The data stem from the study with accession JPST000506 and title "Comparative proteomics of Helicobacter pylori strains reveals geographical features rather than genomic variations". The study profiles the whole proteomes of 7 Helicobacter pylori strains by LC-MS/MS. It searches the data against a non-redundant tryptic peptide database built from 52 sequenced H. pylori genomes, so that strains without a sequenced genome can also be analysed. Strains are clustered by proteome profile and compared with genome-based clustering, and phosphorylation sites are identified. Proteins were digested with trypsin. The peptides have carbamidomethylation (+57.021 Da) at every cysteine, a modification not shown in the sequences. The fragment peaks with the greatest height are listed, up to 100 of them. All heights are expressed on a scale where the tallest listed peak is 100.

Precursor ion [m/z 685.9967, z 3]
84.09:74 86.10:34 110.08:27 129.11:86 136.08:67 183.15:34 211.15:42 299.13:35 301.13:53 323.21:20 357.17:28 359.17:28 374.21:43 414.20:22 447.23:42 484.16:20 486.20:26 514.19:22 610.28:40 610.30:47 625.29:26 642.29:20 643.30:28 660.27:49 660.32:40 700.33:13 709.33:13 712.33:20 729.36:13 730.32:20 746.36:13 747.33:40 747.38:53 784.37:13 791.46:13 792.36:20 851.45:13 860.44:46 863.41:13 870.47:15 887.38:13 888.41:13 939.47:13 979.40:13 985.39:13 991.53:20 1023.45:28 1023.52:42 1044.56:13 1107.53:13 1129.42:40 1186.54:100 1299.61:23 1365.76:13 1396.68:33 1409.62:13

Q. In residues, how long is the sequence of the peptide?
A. Residue count: 17.

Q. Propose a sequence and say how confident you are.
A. KQDSSNPIYYIHYANSR
Assignment confidence: 99%

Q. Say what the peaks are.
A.
mz,ion
299.13,SNP internal
359.17,y3-NH3
374.21,PIY internal
447.23,y4
610.30,y5
642.29,b6-H2O
643.30,y16^3
729.36,y6-H2O
730.32,y6-NH3
747.33,y6
747.38,y12-NH3^2
860.44,y7
870.47,b8
1023.52,y8
1186.54,y9
1299.61,y10
1396.68,y11